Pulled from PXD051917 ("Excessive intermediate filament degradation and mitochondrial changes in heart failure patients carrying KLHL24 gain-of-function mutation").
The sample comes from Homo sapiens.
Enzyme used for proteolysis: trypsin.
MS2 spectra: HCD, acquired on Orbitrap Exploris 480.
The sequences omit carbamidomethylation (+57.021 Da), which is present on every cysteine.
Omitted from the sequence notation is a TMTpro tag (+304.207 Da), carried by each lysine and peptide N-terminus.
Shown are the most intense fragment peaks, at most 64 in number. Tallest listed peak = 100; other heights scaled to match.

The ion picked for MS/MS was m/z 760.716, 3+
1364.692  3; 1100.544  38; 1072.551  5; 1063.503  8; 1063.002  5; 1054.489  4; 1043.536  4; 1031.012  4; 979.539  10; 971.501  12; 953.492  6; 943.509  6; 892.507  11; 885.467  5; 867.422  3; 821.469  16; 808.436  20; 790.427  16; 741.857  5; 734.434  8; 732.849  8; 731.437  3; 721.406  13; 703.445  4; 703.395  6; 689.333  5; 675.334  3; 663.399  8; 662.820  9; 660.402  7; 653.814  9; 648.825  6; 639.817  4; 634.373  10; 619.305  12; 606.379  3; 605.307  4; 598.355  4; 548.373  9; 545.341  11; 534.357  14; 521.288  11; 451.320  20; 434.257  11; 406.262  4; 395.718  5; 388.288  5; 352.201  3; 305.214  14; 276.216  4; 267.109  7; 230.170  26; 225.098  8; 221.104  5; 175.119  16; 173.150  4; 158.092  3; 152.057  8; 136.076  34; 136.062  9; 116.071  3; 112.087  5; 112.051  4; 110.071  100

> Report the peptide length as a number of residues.
Its length is 15 residues.

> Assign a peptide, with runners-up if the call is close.
ESLSSYEHSASAEM(+15.99)K (near certain)

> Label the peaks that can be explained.
110.071 [immonium H] | 136.076 [immonium Y] | 225.098 [int HS] | 267.109 [int EH] | 305.214 [intact tag] | 406.262 [a1] | 434.257 [b1] | 451.320 [y1] | 521.288 [b2] | 534.357 [y2-CH4SO] | 598.355 [y2] | 606.379 [a3] | 619.305 [b8++] | 634.373 [b3] | 653.814 [b9-H2O++] | 662.820 [b9++] | 663.399 [y3-CH4SO] | 689.333 [b10-H2O++] | 703.395 [b4-H2O] | 721.406 [b4] | 732.849 [b11-H2O++] | 734.434 [y4-CH4SO] | 741.857 [b11++] | 790.427 [b5-H2O] | 808.436 [b5] | 821.469 [y5-CH4SO] | 885.467 [y5] | 892.507 [y6-CH4SO] | 943.509 [a6] | 953.492 [b6-H2O] | 971.501 [b6] | 979.539 [y7-CH4SO] | 1043.536 [y7] | 1072.551 [a7] | 1100.544 [b7]